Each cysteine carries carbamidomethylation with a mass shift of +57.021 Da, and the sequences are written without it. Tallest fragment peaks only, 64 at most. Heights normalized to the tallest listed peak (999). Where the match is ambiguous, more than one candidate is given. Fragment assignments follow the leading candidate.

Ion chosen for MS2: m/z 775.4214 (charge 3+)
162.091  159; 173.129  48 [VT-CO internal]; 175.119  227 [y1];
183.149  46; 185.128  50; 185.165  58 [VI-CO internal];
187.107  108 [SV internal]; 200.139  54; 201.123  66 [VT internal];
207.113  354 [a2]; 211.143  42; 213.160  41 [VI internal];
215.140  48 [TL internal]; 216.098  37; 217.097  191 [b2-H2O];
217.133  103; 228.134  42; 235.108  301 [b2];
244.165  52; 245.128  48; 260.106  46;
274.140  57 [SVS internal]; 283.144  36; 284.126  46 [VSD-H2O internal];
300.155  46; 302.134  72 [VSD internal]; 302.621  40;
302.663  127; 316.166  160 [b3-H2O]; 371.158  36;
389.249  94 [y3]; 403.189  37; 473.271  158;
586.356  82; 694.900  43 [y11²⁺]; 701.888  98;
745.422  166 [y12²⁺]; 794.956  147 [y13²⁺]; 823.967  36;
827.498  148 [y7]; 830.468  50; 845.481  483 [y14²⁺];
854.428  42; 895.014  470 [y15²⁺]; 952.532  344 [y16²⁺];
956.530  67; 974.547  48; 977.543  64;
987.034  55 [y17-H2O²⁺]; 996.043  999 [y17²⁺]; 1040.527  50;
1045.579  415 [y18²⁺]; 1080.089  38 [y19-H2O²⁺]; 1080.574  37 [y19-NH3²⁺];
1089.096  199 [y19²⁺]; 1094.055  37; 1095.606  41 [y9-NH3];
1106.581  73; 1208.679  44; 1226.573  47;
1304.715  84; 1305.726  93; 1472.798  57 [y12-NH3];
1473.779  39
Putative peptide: FSVSDVTVTYLREPVIETLR
Match probability: 99%
Modified residues: none | Formula: C105H170N26O33 | Share of listed intensity explained: 72% | Source protein: GMP synthase (glutamine-hydrolyzing) (EmuJ_001198000, A0A068XUU5) | Protein positions: 600-619 | Species: Echinococcus multilocularis | Measured neutral mass: 2323.242 Da | Order taken from the database: Y10-E13, P14-E17, T18-L19

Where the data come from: The analysed material came from Echinococcus multilocularis. Recorded for this sample: material: metacestode vesicle tissue; method: nanoLC C18, Q Exactive, data-dependent label-free. enzyme=trypsin. Fragmentation by HCD.